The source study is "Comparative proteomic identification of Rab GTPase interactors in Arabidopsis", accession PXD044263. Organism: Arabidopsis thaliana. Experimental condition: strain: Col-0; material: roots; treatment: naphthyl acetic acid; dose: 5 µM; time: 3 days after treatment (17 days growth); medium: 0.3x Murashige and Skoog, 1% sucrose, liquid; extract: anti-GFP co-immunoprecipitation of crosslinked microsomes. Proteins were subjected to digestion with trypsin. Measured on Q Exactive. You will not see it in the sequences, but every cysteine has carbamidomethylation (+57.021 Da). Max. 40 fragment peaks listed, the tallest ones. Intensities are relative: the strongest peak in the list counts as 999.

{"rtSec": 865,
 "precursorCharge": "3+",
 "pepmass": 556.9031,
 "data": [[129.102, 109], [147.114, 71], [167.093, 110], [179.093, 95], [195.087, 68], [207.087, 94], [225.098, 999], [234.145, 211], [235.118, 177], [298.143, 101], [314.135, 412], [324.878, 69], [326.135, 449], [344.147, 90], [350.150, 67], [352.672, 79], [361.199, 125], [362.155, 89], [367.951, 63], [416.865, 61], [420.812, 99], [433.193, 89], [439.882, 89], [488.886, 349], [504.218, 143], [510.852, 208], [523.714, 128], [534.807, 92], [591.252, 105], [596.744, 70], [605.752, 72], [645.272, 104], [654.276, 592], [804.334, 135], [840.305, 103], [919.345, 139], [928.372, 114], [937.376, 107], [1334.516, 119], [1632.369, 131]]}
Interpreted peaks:
y1 147.114
y2 234.145
y7 804.334
y8 919.345
y11^2 605.752
y12^2 654.276
b2 225.098
b3 362.155
b8^2 433.193
y1-H2O 129.102
y6-H2O^2 350.150
y11-H2O^2 596.744
y12-H2O^2 645.272
b2-H2O 207.087
b3-H2O 344.147
b6-H2O^2 298.143
GH-CO internal 167.093
GH internal 195.087
HP internal 235.118
PPGHD internal 504.218
PPGHDS internal 591.252
Best hit: HSHPPGHDSCEGHSK
Match probability: 0.99
Not ruled out: none found
Mods: only the fixed ones
Precursor mass error: +0.9 ppm
Explained intensity: 56%
Backbone bonds with an ion: 7 of 14
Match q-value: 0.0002
Neutral mass: 1667.687 Da
Order not shown by the fragments: H1-S2, P5-H7, S9-H13